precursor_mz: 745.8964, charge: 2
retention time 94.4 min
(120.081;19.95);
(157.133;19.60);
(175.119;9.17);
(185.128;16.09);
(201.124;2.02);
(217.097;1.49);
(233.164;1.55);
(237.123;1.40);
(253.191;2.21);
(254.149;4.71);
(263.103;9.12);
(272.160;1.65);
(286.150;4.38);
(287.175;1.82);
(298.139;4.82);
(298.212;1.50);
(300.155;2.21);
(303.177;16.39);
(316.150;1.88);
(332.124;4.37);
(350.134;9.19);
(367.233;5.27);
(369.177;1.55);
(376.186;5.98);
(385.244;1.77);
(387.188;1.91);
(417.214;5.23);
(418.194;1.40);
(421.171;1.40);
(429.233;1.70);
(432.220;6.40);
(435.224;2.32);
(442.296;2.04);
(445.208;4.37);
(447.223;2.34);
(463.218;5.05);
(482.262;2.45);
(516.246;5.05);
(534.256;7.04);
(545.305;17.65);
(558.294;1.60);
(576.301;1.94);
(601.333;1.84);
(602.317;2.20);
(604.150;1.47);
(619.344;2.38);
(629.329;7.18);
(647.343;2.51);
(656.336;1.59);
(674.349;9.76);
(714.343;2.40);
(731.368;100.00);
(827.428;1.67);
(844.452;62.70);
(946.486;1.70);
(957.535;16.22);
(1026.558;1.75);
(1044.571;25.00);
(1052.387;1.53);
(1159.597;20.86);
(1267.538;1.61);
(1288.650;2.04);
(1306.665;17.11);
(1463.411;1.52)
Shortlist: {"ALFDSLIGELEQR": "99%"}
PTMs: none
Precursor mass error: +0.4 ppm
Observed mass: 1489.778 Da
Stretches of unproven order: A1-L2
Peak identities:
(120.081;19.95) = imm(F);
(157.133;19.60) = a2;
(175.119;9.17) = y1;
(185.128;16.09) = b2;
(201.124;2.02) = int SL;
(217.097;1.49) = none;
(233.164;1.55) = none;
(237.123;1.40) = none;
(253.191;2.21) = none;
(254.149;4.71) = none;
(263.103;9.12) = int FD;
(272.160;1.65) = none;
(286.150;4.38) = y2-NH3;
(287.175;1.82) = none;
(298.139;4.82) = int DSL-H2O;
(298.212;1.50) = none;
(300.155;2.21) = int IGE;
(303.177;16.39) = y2;
(316.150;1.88) = int DSL;
(332.124;4.37) = int FDS-H2O;
(350.134;9.19) = int FDS;
(367.233;5.27) = none;
(369.177;1.55) = none;
(376.186;5.98) = int LFD;
(385.244;1.77) = none;
(387.188;1.91) = none;
(417.214;5.23) = none;
(418.194;1.40) = none;
(421.171;1.40) = none;
(429.233;1.70) = int DSLI;
(432.220;6.40) = y3;
(435.224;2.32) = none;
(442.296;2.04) = none;
(445.208;4.37) = none;
(447.223;2.34) = b4;
(463.218;5.05) = int LFDS;
(482.262;2.45) = none;
(516.246;5.05) = b5-H2O;
(534.256;7.04) = b5;
(545.305;17.65) = y4;
(558.294;1.60) = none;
(576.301;1.94) = none;
(601.333;1.84) = none;
(602.317;2.20) = none;
(604.150;1.47) = none;
(619.344;2.38) = a6;
(629.329;7.18) = b6-H2O;
(647.343;2.51) = b6;
(656.336;1.59) = y5-H2O;
(674.349;9.76) = y5;
(714.343;2.40) = y6-NH3;
(731.368;100.00) = y6;
(827.428;1.67) = y7-NH3;
(844.452;62.70) = y7;
(946.486;1.70) = b9;
(957.535;16.22) = y8;
(1026.558;1.75) = y9-H2O;
(1044.571;25.00) = y9;
(1052.387;1.53) = none;
(1159.597;20.86) = y10;
(1267.538;1.61) = none;
(1288.650;2.04) = y11-H2O;
(1306.665;17.11) = y11;
(1463.411;1.52) = none

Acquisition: The biological source of the sample is Candidatus Thiodictyon syntrophicum str. Cad16. Experimental condition: strain: Cad16T; genome: GCA_002813775.1; material: cells from in situ dialysis bag culture; medium: autotrophic Pfennig's medium II; setting: Lake Cadagno chemocline, in situ. The sample was digested using trypsin. The measurements used Q Exactive as the mass spectrometer and HCD for fragmentation.